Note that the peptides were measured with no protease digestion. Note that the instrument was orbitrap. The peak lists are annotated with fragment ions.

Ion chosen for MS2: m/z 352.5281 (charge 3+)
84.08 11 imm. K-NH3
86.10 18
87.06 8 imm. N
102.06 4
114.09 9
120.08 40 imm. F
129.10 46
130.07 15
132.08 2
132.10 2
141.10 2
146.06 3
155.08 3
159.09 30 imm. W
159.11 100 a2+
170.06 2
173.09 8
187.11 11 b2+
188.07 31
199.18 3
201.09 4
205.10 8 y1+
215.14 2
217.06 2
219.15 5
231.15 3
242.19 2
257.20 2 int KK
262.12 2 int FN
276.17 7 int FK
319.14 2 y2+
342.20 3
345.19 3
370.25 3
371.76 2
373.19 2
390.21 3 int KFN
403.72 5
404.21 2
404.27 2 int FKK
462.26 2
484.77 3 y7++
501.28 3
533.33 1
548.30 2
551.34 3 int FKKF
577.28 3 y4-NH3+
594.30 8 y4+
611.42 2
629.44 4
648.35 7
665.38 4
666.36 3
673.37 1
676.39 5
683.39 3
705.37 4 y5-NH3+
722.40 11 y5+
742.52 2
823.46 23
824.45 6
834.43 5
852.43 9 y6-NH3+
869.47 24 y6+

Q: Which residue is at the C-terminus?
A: It is tryptophan (W).

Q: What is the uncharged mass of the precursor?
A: A neutral mass of 1054.562 Da follows from (m/z − 1.00728) × 3.

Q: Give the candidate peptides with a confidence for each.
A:
1. SVFKKFNW - 99%

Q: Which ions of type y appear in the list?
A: y1, y2, y4, y5, y6 and y7.

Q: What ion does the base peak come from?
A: Identity of m/z 159.11: a2+ - the first 2 residues (SV), charge 1+, minus CO.

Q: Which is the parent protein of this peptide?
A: SWI/SNF-related matrix-associated actin-dependent regulator of chromatin subfamily A member 5 (SMARCA5, O60264), residues 295 to 302.